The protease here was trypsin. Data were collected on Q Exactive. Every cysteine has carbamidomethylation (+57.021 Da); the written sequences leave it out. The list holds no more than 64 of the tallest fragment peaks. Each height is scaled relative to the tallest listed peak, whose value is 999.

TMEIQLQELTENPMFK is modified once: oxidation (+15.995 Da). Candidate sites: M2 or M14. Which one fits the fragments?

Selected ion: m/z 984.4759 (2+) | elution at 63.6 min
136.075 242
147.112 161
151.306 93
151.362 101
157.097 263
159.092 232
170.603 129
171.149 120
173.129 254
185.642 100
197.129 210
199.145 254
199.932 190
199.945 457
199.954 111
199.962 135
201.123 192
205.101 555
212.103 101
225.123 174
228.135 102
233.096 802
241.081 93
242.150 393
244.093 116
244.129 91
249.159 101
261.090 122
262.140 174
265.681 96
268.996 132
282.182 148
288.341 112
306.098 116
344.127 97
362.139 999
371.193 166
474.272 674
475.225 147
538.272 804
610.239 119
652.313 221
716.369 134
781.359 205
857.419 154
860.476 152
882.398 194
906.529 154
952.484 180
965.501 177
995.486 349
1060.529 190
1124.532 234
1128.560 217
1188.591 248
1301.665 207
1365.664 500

The evidence from b2 at 233.096, b3 at 362.139 and y4 at 538.272 fits M14 and not M2. So it is M14: TMEIQLQELTENPM[+15.9949]FK.

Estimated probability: 99%
Fragment ions: 147.112 (y1); 205.101 (a2); 212.103 (internal-NP); 233.096 (b2); 242.150 (internal-IQ); 244.093 (internal-EN); 261.090 (internal-ME); 344.127 (b3-H2O); 362.139 (b3); 371.193 (internal-EIQ); 474.272 (y4-CH4SO); 475.225 (b4); 538.272 (y4); 652.313 (y5); 716.369 (b6); 781.359 (y6); 882.398 (y7); 952.484 (precursor-CH4SO 2+); 995.486 (y8); 1060.529 (y9-CH4SO); 1124.532 (y9); 1188.591 (y10-CH4SO); 1365.664 (y11)